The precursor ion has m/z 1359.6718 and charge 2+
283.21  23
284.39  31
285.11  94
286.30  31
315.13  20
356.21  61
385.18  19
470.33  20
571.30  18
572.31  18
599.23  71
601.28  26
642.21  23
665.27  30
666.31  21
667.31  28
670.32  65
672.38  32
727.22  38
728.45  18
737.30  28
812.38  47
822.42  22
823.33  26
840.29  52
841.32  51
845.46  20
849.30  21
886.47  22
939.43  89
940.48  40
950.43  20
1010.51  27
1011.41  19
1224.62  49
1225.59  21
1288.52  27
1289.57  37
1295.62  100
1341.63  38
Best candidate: FHANEAGIVAQ[Deamidated]AGYPAAVTIATNM[Oxidation]AGR
Posterior probability: 30%
Other possibilities: FHANEAGIVAQAGYPAAVTIATNM[Oxidation]AGR isolated at M+1 - 25%; FHANEAGIVAQAGYPAAVTIATN[Deamidated]M[Oxidation]AGR - 25%
Observed mass: 2717.329 Da
Peak labels for the leading candidate: b2 (285.11); b3 (356.21); b4 (470.33); a5 (571.30); b5 (599.23); a6 (642.21); y6 (665.27); b6 (670.32); b7 (727.22); a8 (812.38); b8-H2O (822.42); b8-NH3 (823.33); b8 (840.29); y8 (849.30); b9 (939.43); b9 iso1 (940.48); y9 (950.43); b10 (1010.51); b10 iso1 (1011.41); y13 (1288.52)

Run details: The specimen is from Salmonella phage SPN3US. Sample details: material: cells; medium: M9CA medium with glucose. Cleaved with trypsin. For these measurements the instrument was Orbitrap Fusion Lumos. Fragment m/z values are accurate only to about 0.5.